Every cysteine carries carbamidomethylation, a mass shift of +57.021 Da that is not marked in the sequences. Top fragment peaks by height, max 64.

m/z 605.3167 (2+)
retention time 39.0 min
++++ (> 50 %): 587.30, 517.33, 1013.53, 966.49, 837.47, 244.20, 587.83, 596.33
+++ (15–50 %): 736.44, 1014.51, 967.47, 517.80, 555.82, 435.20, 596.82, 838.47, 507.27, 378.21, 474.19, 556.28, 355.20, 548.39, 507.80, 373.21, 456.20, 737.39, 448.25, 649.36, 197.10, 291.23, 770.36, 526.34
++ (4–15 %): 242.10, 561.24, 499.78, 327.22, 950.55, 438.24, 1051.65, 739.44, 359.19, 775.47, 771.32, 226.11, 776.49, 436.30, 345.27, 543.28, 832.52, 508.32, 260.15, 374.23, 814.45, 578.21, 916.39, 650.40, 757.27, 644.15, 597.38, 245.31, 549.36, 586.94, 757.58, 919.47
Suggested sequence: ASTITSTLGSSGK (prob. 0.99)
Modifications: none | Precursor mass error: -5.0 ppm | Intensity explained: 38% | Bonds covered: 9 of 12 | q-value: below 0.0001 | Protein match: cGMP-dependent protein kinase (AB1Y20_004372, A0AB34IWC7) | Location: 442-454 | Organism: Prymnesium parvum
Fragment ions: b3-H2O 242.10 | b3 260.15 | y3 291.23 | a4 345.27 | b4-H2O 355.20 | b4 373.21 | b4 isotope 374.23 | y4 378.21 | y5 435.20 | y5 isotope 436.30 | b5-H2O 456.20 | b5 474.19 | y11²⁺ 526.34 | b6-H2O 543.28 | y6 548.39 | y6 isotope 549.36 | b6 561.24 | precursor-H2O²⁺ 596.33 | y7 649.36 | y7 isotope 650.40 | y8 736.44 | y8 isotope 737.39 | b8 775.47 | b9-H2O 814.45 | b9 832.52 | y9 837.47 | y9 isotope 838.47 | b10 919.47 | y10 950.55 | y11 1051.65

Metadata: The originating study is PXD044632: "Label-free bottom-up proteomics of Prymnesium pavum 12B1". The sample analysed here came from Prymnesium parvum. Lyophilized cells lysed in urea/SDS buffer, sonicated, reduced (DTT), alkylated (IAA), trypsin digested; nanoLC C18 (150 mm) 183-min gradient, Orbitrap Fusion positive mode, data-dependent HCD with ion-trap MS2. The sample: strain: 12B1; material: lyophilized cell pellet; extract: tryptic peptides (urea/SDS lysate). Digested with trypsin. Fragmentation: CID; instrument: Orbitrap Fusion. Expect fragment mass errors of up to 0.5 m/z.